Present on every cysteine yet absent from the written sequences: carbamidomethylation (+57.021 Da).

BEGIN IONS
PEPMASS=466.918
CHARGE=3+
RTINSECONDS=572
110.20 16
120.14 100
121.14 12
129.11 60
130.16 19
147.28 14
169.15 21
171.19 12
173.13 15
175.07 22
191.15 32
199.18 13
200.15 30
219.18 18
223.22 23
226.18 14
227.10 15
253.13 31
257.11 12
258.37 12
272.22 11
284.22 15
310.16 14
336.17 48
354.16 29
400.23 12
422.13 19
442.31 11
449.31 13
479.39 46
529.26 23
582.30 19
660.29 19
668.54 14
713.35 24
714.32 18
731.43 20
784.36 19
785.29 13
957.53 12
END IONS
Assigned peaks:
- 175.07: y1 +R
- 272.22: y2 +P
- 400.23: y3 +K
- 529.26: y4 +E
- 660.29: y5 +M
- 731.43: y6 +A
- 957.53: y8 +PE
- 479.39: y8^2
- 442.31: b4
- 226.18: b2-H2O
- 227.10: b2-NH3
Peptide: DKVVPEAMEKPR
Conf.: almost certain, 98%
Close rivals: n/a
Mods: none
Bonds covered: 7 of 11
Source protein: NAD-dependent protein deacylase (cobB, Q8X8E0)
Residues: 31-42
Precursor neutral mass: 1397.732 Da

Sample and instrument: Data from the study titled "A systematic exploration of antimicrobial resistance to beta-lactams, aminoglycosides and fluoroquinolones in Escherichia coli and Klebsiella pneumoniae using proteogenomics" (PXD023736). The material is from Escherichia coli. The sample: material: cell pellet; medium: Mueller-Hinton II broth; time: overnight culture. Proteins were cut into peptides with trypsin. Measured on Orbitrap Fusion Lumos (HCD). Fragment tolerance: 0.5 m/z.